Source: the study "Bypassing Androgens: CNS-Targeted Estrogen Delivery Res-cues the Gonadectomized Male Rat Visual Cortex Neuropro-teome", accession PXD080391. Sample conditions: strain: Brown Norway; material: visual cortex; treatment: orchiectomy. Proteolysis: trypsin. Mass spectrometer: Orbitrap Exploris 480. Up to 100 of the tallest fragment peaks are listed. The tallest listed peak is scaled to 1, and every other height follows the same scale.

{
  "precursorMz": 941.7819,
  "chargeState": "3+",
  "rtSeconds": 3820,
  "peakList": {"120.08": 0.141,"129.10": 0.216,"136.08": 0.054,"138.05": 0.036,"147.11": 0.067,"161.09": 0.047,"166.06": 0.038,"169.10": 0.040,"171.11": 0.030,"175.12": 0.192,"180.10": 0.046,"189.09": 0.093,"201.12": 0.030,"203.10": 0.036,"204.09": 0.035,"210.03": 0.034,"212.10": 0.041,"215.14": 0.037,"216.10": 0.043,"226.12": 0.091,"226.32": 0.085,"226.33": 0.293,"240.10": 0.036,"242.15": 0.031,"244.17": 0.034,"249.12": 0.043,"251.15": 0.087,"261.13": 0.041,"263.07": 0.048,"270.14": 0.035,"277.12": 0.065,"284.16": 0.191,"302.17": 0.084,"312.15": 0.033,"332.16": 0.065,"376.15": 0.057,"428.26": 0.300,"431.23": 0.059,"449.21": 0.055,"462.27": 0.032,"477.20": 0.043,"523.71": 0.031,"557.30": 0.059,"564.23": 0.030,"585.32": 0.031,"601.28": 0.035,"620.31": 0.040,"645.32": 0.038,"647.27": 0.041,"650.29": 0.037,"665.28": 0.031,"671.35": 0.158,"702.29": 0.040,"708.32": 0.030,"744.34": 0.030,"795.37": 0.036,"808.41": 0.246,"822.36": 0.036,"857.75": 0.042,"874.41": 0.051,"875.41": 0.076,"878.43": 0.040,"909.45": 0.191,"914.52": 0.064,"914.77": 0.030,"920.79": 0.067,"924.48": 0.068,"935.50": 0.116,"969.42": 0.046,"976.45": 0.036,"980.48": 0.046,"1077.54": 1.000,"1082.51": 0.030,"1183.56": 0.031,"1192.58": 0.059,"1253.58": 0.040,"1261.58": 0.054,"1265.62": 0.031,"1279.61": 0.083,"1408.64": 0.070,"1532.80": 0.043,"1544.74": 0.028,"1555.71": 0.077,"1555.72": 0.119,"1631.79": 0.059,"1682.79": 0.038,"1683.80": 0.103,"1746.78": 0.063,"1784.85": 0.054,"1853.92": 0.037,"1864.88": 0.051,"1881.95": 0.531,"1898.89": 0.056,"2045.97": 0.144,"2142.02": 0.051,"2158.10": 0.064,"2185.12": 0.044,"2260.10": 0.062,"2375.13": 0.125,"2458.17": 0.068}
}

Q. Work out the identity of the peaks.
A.
175.12: y(1)
428.26: y(4)
557.30: y(5)
671.35: y(6)
808.41: y(7)
909.45: y(8)
980.48: y(9)
1077.54: y(10)
1192.58: y(11)
1279.61: y(12)
1408.64: y(13)
1555.71: y(14)
1683.80: y(15)
1784.85: y(16)
1898.89: y(17)
2045.97: y(18)
2260.10: y(20)
2375.13: y(21)
1261.58: y(22)++
189.09: b(2)
302.17: b(3)
449.21: b(4)
564.23: b(5)
665.28: b(6)
1544.74: b(13)
1746.78: b(15)
2142.02: y(19)-NH3
2458.17: y(22)-CH4SO
284.16: b(3)-H2O
601.28: b(6)-CH4SO
647.27: b(6)-H2O
1682.79: b(15)-CH4SO
161.09: a(2)
169.10: PA internal
215.14: TL internal
216.10: NT internal
249.12: FE-CO internal
261.13: LM(+15.99) internal
263.07: M(+15.99)D internal
270.14: PAT internal
277.12: FE internal
376.15: LM(+15.99)D internal
477.20: TLM(+15.99)D internal
650.29: PATHNE internal
120.08: immonium F

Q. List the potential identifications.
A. STLM(+15.99)DTLFNTKFESDPATHNEPGVR
ID confidence: very high, 99%